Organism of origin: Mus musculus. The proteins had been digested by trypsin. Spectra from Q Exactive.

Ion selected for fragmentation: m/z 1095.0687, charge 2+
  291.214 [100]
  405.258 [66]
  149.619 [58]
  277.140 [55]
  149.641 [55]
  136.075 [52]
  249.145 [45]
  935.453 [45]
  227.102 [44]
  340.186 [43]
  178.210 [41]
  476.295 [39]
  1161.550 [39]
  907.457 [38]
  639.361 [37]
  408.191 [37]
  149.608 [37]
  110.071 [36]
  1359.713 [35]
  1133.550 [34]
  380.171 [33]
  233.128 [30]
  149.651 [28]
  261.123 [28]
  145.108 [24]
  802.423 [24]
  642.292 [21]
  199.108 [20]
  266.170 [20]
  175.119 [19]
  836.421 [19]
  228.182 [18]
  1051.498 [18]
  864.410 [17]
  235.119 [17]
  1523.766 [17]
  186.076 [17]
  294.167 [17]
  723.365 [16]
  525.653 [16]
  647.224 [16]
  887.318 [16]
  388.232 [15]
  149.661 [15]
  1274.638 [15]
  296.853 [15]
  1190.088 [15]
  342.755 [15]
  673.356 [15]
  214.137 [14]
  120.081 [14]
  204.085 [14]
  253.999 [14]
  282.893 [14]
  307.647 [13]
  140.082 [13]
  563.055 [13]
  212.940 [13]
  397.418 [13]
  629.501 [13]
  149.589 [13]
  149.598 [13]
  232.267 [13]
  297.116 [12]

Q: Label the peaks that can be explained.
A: imm H = 110.071 | imm F = 120.081 | imm Y = 136.075 | intact tag = 145.108 | a2 = 266.170 | b2-NH3 = 277.140 | y1 = 291.214 | b2 = 294.167 | int. PEL = 340.186 | y2-NH3 = 388.232 | y2 = 405.258 | int. PYF = 408.191 | y3 = 476.295 | y4 = 639.361 | int. PYFYA = 642.292 | y5 = 802.423 | a6 = 836.421 | b6 = 864.410 | a7 = 907.457 | b7 = 935.453 | a9 = 1133.550 | b9 = 1161.550 | b10 = 1274.638

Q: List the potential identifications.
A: {"RHPYFYAPELLYYANK[+144.1021]": "firm, 99%"}

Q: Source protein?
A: Albumin (ALB, P02769, Bos taurus), residues 168 to 183.

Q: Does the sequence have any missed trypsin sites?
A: 1, namely after R1.

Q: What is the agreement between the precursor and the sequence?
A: Computed m/z 1095.0686, giving 0.0 ppm error.

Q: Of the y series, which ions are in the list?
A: y1, y2, y3, y4 and y5.